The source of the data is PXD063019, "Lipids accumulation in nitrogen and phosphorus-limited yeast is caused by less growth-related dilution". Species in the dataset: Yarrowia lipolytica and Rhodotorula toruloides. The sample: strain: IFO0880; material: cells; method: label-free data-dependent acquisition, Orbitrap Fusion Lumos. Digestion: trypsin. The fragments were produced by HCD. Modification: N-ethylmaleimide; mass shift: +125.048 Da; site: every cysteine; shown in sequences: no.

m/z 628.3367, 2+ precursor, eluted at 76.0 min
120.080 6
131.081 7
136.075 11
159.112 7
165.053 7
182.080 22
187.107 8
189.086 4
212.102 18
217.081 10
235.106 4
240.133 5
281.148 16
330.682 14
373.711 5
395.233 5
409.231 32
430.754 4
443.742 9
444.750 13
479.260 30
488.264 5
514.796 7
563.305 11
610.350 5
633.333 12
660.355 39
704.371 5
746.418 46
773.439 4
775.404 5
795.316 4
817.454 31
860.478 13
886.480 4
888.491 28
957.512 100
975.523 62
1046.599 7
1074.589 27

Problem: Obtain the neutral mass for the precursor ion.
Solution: Subtract 1.00728 from the m/z and multiply the result by 2: 1254.659 Da.

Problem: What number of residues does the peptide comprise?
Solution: Peptide length = 11 residues.

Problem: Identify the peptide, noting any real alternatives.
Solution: TRFDLLAASVY 99%

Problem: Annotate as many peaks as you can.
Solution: 182.080 is y1, 281.148 is y2, 633.333 is b5, 746.418 is b6, 373.711 is b6^2+, 817.454 is b7, 409.231 is b7^2+, 888.491 is b8, 444.750 is b8^2+, 975.523 is b9, 488.264 is b9^2+, 1074.589 is b10, 957.512 is b9-H2O, 479.260 is b9-H2O^2+, 1046.599 is a10, 159.112 is int(SV-CO), 187.107 is int(SV), 120.080 is immonium F, 136.075 is immonium Y